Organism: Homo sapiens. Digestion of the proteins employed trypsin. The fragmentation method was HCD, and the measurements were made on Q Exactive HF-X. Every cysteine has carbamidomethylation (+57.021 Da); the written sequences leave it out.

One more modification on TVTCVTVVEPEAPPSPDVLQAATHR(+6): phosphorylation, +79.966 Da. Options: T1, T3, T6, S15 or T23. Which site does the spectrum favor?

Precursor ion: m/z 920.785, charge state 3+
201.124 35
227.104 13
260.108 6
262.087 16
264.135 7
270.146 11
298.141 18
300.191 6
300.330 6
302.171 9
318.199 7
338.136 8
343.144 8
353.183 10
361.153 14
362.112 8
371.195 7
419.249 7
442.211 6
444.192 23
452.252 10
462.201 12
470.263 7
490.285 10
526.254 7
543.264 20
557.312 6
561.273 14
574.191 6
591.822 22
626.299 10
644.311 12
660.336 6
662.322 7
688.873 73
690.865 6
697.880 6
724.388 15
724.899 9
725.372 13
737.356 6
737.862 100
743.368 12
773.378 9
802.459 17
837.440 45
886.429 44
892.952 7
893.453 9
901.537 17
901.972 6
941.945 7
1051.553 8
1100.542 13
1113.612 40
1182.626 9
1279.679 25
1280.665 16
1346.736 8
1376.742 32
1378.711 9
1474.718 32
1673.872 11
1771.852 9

Fits S15, not T23: y7+ at 802.459, y8+ at 901.537 and y10+ at 1113.612. Supporting ion data: y13++ at 737.862, y16++ at 886.429 and y13+ at 1474.718. Fit: S15, not T6. Supporting ion data: y13++ at 737.862, y16++ at 886.429 and y13+ at 1474.718. Fit: S15, not T3. With the modification at S15, the peptide reads TVTCVTVVEPEAPPS(ph)PDVLQAATHR(+6).

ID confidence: near certain, 99%
Interpreted peaks:
201.124	b2+
227.104	int(EP)
260.108	int(CV)
262.087	int(TC)
298.141	int(PEA)
300.191	int(VTV)
302.171	b3+
318.199	y2+
343.144	int(VTC-H2O)
361.153	int(VTC)
362.112	int(PPS(ph))
419.249	y3+
444.192	b4-H2O+
462.201	b4+
490.285	y4+
543.264	b5-H2O+
557.312	y10++
561.273	b5+
574.191	int(PPS(ph)PD)
591.822	y11-H3PO4++
644.311	b6-H2O+
662.322	b6+
688.873	y13-H3PO4++
724.388	y14-H3PO4++
737.862	y13++
743.368	b7-H2O+
773.378	y14++
802.459	y7+
837.440	y16-H3PO4++
886.429	y16++
901.537	y8+
901.972	y17-H3PO4++
941.945	y17-H2O++
1051.553	y20-H3PO4++
1100.542	y20++
1113.612	y10+
1182.626	y11-H3PO4+
1279.679	y12-H3PO4+
1376.742	y13-H3PO4+
1474.718	y13+
1673.872	y16-H3PO4+
1771.852	y16+